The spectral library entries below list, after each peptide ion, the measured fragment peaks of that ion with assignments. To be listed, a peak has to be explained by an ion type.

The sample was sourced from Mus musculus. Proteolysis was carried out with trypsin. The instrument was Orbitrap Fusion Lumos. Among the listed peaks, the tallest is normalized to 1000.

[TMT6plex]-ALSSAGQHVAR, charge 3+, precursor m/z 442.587
101.071(76) immonium Q
110.071(517) immonium H
158.092(99) y1-NH3
171.113(40) int(VA)
175.119(527) y1
186.087(41) int(GQ)
209.139(266) int(HV-CO)
229.129(137) y2-NH3
230.170(309) intact tag
237.134(267) int(HV)
246.156(481) y2
266.125(35) int(QH)
273.212(191) a1
301.207(770) b1
308.172(34) int(HVA)
323.146(135) int(GQH)
328.198(64) y3-NH3
345.224(791) y3
386.296(180) a2
414.291(670) b2
422.214(59) int(GQHV)
465.257(136) y4-NH3
473.328(124) a3
482.283(1000) y4
483.313(359) b3-H2O
501.323(684) b3
560.360(244) a4
570.344(642) b4-H2O
588.355(831) b4
593.315(131) y5-NH3
610.342(106) y5
631.397(132) a5
641.382(79) b5-H2O
650.336(195) y6-NH3
659.392(282) b5
667.363(329) y6
716.413(301) b6
721.374(62) y7-NH3
738.400(112) y7
816.477(87) a7
825.432(70) y8
844.471(125) b7
912.463(80) y9
Confidence: confident

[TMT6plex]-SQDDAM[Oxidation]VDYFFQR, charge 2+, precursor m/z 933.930
120.081(78) immonium F
136.076(82) immonium Y
175.118(216) y1
230.170(542) intact tag
286.150(90) y2-NH3
289.207(71) a1
303.177(56) y2
317.202(132) b1
417.265(69) a2
433.219(94) y3-NH3
560.287(217) b3
597.315(67) y4
647.320(97) a4
675.314(505) b4
746.351(227) b5
760.377(758) y5
829.391(104) b6-CH4SO
893.385(52) b6
901.930(1000) parent-CH4SO²⁺
924.922(58) parent-H2O²⁺
928.457(64) b7-CH4SO
957.443(50) y7-NH3
1043.484(415) b8-CH4SO
1057.512(63) y8-CH4SO
1107.486(44) b8
1128.545(357) y9-CH4SO
1243.574(191) y10-CH4SO
1353.620(55) b10-CH4SO
1358.599(67) y11-CH4SO
1486.658(74) y12-CH4SO
Confidence: confident

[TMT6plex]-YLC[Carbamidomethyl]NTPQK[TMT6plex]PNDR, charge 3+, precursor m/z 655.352
133.043(60) immonium C(cam)
136.076(62) immonium Y
158.092(82) y1-NH3
175.119(673) y1
230.170(1000) intact tag
365.238(102) a1
393.234(324) b1
478.323(57) a2
484.214(114) y4-NH3
501.241(267) y4
506.318(277) b2
533.795(58) y7-NH3²⁺
583.376(94) int(PQK[TMT6plex])
666.348(214) b3
729.869(112) y10²⁺
780.391(305) b4
786.411(189) y11²⁺
853.444(87) a5
881.437(128) b5
909.499(86) int(PQK[TMT6plex]PND)
1066.584(82) y7-NH3
1083.610(401) y7
1435.812(101) a8
1463.807(132) b8
1789.918(293) b11
Confidence: confident

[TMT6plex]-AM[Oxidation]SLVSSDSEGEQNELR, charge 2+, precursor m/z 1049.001
175.118(137) y1
230.170(273) intact tag
273.212(124) a1
288.202(147) y2
301.207(83) b1
384.244(93) b2-CH4SO
471.276(157) b3-CH4SO
535.273(50) b3
584.359(156) b4-CH4SO
648.359(51) b4
659.347(116) y5
683.428(134) b5-CH4SO
845.410(152) y7
972.520(123) b8-CH4SO
1017.002(1000) parent-CH4SO²⁺
1036.511(44) b8
1061.485(255) y9
1176.516(47) y10
1263.542(46) y11
1350.575(186) y12
1449.640(88) y13
1562.722(59) y14
1649.760(69) y15
1732.796(81) y16-CH4SO
Confidence: confident